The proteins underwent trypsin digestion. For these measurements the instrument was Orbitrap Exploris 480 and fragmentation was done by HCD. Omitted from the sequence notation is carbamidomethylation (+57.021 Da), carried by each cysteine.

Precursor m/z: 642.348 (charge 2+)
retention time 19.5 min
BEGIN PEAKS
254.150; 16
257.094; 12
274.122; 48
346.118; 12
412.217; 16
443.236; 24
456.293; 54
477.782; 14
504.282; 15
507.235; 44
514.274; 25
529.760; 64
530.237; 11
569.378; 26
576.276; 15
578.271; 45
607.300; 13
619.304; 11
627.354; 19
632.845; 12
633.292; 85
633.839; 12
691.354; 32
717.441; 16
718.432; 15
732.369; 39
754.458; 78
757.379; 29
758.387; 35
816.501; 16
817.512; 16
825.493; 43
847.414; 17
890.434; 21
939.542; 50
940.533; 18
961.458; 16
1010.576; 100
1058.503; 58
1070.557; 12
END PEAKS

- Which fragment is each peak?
  m/z 274.122: b2
m/z 346.118: internal CAN
m/z 456.293: y4
m/z 530.237: b5
m/z 569.378: y5
m/z 633.839: p-NH3 2+
m/z 754.458: y7
m/z 825.493: y8
m/z 939.542: y9
m/z 1010.576: y10

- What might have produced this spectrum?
  LCANAGQLPLAR (prob. 0.99)